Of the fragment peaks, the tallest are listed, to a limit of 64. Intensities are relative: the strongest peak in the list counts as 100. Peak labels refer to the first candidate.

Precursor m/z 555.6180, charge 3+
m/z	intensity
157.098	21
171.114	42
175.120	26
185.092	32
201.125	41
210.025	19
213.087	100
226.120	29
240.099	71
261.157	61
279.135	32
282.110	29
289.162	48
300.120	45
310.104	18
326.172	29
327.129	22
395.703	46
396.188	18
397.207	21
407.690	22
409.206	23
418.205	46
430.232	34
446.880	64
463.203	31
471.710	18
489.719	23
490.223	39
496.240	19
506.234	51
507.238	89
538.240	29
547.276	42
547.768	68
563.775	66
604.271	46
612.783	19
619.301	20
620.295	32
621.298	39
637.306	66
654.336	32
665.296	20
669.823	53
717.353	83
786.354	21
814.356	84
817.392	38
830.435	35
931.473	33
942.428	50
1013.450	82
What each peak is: 261.157 = y2 | 490.223 = y4 | 604.271 = y5 | 717.353 = y6 | 830.435 = y7 | 931.473 = y8 | 171.114 = b2 | 637.306 = b6 | 418.205 = b8^2 | 506.234 = b5-17 | 619.301 = b6-18 | 817.392 = b8-18 | 409.206 = b8-18^2
Possible sequences:
1) GINHTNPTIINNDNK (0.99)
Elemental formula: C69H113N23O25 | Monoisotopic mass: 1663.8278 Da | Bond coverage: 8 of 14 | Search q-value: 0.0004 | Precursor neutral mass: 1663.832 Da

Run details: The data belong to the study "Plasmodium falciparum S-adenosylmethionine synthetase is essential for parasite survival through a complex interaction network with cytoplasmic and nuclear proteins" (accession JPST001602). Sample details: organism: Plasmodium falciparum; strain: NF54; extract: streptavidin pull-down of biotinylated proteins; method: nanoLC-MS/MS Orbitrap Exploris 480 DDA positive mode. Peptides were generated by digestion with trypsin. Fragmentation by HCD.